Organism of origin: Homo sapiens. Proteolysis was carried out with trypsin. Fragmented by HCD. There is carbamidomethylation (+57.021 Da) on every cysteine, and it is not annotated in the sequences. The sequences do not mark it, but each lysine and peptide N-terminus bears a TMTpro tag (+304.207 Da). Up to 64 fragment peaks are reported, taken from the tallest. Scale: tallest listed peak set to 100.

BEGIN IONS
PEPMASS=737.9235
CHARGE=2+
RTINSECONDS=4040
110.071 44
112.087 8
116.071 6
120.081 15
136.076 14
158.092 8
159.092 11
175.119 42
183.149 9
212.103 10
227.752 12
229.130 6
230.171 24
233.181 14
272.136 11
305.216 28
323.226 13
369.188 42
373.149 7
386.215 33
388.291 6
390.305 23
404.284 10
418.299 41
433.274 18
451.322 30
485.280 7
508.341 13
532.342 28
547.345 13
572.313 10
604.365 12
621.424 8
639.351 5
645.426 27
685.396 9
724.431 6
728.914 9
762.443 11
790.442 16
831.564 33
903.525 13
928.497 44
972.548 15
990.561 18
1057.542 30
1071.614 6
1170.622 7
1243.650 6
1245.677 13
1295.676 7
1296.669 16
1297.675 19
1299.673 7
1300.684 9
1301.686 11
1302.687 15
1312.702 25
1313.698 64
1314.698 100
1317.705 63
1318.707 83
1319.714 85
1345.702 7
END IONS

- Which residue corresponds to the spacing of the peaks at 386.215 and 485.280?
  Measured gap 99.065 versus residue mass 99.068: a match to valine (V).

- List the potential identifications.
  IEGWLSVPNR
Probability correct: 0.99
Lower-ranked matches: nothing close

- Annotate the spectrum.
  imm R-NH3	112.087
y1-NH3	158.092
imm W	159.092
y1	175.119
y2-NH3	272.136
whole tag	305.216
y3-NH3	369.188
EGW internal	373.149
y3	386.215
a1	390.305
b1	418.299
y4	485.280
b2	547.345
y5	572.313
b3	604.365
y6	685.396
p-H2O++	728.914
a4	762.443
b4	790.442
b5	903.525
y8	928.497
b6-H2O	972.548
b6	990.561
y9	1057.542
b7-H2O	1071.614

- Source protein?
  Rho-associated protein kinase 1 (ROCK1, Q13464), residues 1121 to 1130.

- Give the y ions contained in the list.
  y1, y3, y4, y5, y6, y8 and y9.